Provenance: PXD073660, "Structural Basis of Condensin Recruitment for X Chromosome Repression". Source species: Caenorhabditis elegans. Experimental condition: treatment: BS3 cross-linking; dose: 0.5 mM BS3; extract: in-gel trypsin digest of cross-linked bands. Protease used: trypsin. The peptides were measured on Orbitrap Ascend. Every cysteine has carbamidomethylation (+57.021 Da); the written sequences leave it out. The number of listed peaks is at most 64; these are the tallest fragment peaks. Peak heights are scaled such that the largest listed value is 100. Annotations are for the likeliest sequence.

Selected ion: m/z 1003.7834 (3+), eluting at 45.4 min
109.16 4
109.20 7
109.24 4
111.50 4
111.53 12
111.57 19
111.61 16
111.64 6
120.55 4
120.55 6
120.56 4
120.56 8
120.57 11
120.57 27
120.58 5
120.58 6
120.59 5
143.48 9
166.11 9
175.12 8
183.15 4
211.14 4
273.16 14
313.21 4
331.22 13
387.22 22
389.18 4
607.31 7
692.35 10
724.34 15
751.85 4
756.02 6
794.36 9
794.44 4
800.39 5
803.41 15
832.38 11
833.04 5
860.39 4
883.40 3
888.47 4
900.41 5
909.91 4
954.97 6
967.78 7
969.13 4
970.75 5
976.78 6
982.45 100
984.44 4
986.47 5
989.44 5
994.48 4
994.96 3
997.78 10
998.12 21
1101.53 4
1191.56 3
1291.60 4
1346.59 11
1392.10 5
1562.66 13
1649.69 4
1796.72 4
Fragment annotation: 166.11 [y2++]; 175.12 [y1]; 183.15 [a2]; 211.14 [b2]; 273.16 [y4++]; 313.21 [y2-H2O]; 331.22 [y2]; 387.22 [y6++]; 607.31 [y10++]; 692.35 [y12-CH4SO++]; 724.34 [y12++]; 800.39 [y14-CH4SO++]; 832.38 [y14++]; 900.41 [b8]; 982.45 [precursor-CH4SO+++]; 997.78 [precursor-H2O+++]; 998.12 [precursor-NH3+++]; 1346.59 [b12]; 1562.66 [b14]; 1649.69 [b15]; 1796.72 [b16]
Call: [Delta:H(2)C(2)]-ALTSDDDRPYADTDSM[Oxidation]PEVDLDVDRR
Confidence: weak
Measured neutral mass: 3008.328 Da